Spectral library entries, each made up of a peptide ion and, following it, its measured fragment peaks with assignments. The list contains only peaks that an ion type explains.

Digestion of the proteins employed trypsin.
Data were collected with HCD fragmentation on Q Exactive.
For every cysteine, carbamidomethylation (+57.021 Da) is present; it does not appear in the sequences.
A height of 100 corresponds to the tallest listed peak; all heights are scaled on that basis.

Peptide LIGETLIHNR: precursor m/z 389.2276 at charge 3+
  [102.056,22%] <imm E>
  [110.072,50%] <imm H>
  [175.119,54%] <y1+>
  [199.181,100%] <a2+>
  [205.099,11%] <y3-NH3++>
  [213.614,10%] <y3++>
  [227.176,15%] <b2+>
  [270.109,17%] <GET-H2O internal>
  [270.156,9%] <y4++>
  [288.120,35%] <GET internal>
  [289.163,20%] <y2+>
  [377.225,22%] <y6++>
  [401.204,9%] <IGET internal>
  [426.222,90%] <y3+>
  [461.249,10%] <y8-H2O++>
  [470.253,41%] <y8++>
  [539.306,89%] <y4+>
  [652.391,40%] <y5+>
  [753.437,42%] <y6+>
  [939.509,15%] <y8+>
Assignment confidence: near certain

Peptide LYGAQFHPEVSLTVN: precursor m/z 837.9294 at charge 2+
  [101.071,12%] <imm Q>
  [110.072,39%] <imm H>
  [120.082,17%] <imm F>
  [133.061,100%] <y1+>
  [136.076,77%] <imm Y>
  [173.129,45%] <SL-CO internal>
  [201.123,53%] <SL internal>
  [215.102,17%] <y2-NH3+>
  [232.129,62%] <y2+>
  [249.160,76%] <a2+>
  [277.155,33%] <b2+>
  [334.178,24%] <b3+>
  [405.211,10%] <b4+>
  [571.782,10%] <b10++>
  [606.295,14%] <b11-H2O++>
  [615.301,14%] <b11++>
  [713.362,29%] <b13-H2O++>
  [722.366,12%] <b13++>
  [789.402,18%] <a7+>
  [817.399,60%] <b7+>
  [1043.490,16%] <b9+>
  [1142.564,28%] <b10+>
  [1211.577,16%] <b11-H2O+>
  [1229.603,32%] <b11+>
  [1324.671,17%] <b12-H2O+>
  [1342.689,25%] <b12+>
  [1425.723,60%] <b13-H2O+>
  [1443.722,25%] <b13+>
Assignment confidence: near certain

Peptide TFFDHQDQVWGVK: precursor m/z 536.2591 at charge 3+
  [101.072,13%] <imm Q>
  [110.072,20%] <imm H>
  [120.081,50%] <imm F>
  [129.103,15%] <y1-H2O+>
  [130.087,12%] <y1-NH3+>
  [147.113,23%] <y1+>
  [159.092,9%] <imm W>
  [221.129,100%] <a2+>
  [246.182,5%] <y2+>
  [249.124,10%] <b2+>
  [253.093,6%] <DH internal>
  [266.126,3%] <HQ internal>
  [303.203,14%] <y3+>
  [381.154,3%] <DHQ internal>
  [400.162,9%] <FDH internal>
  [489.283,20%] <y4+>
  [528.218,3%] <FDHQ internal>
  [548.782,24%] <y9++>
  [588.357,4%] <y5+>
  [597.787,4%] <y10-NH3++>
  [606.296,10%] <y10++>
  [670.823,5%] <y11-H2O++>
  [671.320,10%] <y11-NH3++>
  [679.829,24%] <y11++>
  [716.413,4%] <y6+>
  [753.369,9%] <y12++>
  [831.436,11%] <y7+>
  [942.469,4%] <y8-NH3+>
  [959.487,14%] <y8+>
Assignment confidence: near certain

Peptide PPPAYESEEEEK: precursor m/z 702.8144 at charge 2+
  [102.055,9%] <imm E>
  [129.103,13%] <y1-H2O+>
  [130.086,7%] <y1-NH3+>
  [136.075,3%] <imm Y>
  [141.102,8%] <PA-CO internal>
  [147.113,19%] <y1+>
  [167.119,10%] <a2+>
  [169.096,8%] <PA internal>
  [195.113,13%] <b2+>
  [258.146,10%] <y2-H2O+>
  [276.156,11%] <y2+>
  [387.188,3%] <y3-H2O+>
  [405.198,3%] <y3+>
  [534.242,3%] <y4+>
  [605.759,29%] <y10++>
  [654.287,100%] <y11++>
  [750.314,10%] <y6+>
  [879.356,6%] <y7+>
  [1000.426,3%] <b9+>
  [1042.419,14%] <y8+>
  [1113.467,11%] <y9+>
  [1210.511,44%] <y10+>
  [1258.502,3%] <b11+>
Assignment confidence: near certain